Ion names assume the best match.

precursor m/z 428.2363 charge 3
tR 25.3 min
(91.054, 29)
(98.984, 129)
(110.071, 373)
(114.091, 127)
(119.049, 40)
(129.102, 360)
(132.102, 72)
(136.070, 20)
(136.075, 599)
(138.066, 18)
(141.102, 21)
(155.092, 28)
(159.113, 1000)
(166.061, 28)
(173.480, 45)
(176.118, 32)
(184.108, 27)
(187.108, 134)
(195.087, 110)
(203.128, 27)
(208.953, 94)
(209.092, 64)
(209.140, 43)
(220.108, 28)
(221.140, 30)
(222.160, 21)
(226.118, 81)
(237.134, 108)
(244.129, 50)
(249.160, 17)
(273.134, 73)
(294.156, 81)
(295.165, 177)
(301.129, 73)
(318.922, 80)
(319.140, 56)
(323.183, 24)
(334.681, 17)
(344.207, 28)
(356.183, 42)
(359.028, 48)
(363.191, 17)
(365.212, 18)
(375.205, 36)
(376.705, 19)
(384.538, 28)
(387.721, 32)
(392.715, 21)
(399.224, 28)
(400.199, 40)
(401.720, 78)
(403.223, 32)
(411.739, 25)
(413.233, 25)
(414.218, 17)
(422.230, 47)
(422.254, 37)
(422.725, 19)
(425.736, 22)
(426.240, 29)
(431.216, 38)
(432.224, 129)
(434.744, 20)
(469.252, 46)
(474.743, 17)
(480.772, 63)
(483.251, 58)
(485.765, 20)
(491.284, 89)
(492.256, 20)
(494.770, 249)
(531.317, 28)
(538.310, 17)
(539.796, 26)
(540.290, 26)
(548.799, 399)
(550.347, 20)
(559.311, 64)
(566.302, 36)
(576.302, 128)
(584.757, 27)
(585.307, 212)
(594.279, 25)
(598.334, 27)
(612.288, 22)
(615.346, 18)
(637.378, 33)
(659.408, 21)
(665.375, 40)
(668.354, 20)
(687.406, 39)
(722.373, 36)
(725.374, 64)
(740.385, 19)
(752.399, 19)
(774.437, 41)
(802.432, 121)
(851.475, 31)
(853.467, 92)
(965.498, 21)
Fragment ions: imm(H) at 110.07; y1-18 at 114.09; y1 at 132.10; imm(Y) at 136.08; a2 at 159.11; b2 at 187.11; internal GH at 195.09; internal HV-28 at 209.14; internal HV at 237.13; internal DK at 244.13; internal HY-28 at 273.13; internal GHV at 294.16; y2 at 295.17; internal HY at 301.13; internal KGH at 323.18; y5(2+) at 334.68; y6(2+) at 363.19; b7(2+) at 376.71; y10(3+) at 399.22; internal VHY at 400.20; prec-18(3+) at 422.23; internal KGHV at 422.25; b8(2+) at 426.24; internal GHVH at 431.22; y3 at 432.22; b9-18(2+) at 485.77; y8(2+) at 491.28; b9(2+) at 494.77; y9-18(2+) at 539.80; y9-17(2+) at 540.29; y9(2+) at 548.80; b10(2+) at 576.30; y10(2+) at 598.33; b6 at 615.35; y5 at 668.35; y6 at 725.37; b7 at 752.40; b8 at 851.48; y7 at 853.47
Possible identities:
1. SVDKKGHVHYL (prob. 99%)
Mods: none
Molecular formula: C58H91N17O16
Monoisotopic mass: 1281.6830 Da
Intensity explained: 63%
Source protein: Chromodomain-helicase-DNA-binding protein 4 (CHD4, Q14839)
Location: 631-641
Measured neutral mass: 1281.687 Da

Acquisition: Sample: Homo sapiens. Sample conditions: run type: fraction series; strain: SK-N-MC expressing HLA-A*02:01; material: cells; health: Ewing sarcoma; treatment: interferon gamma; dose: 100 IU/mL; time: 24 h; extract: HLA class I peptides (bb7.2 immunoprecipitation); fraction: 4. The samples were not digested with a protease. Spectra from Orbitrap Fusion, fragmentation method HCD.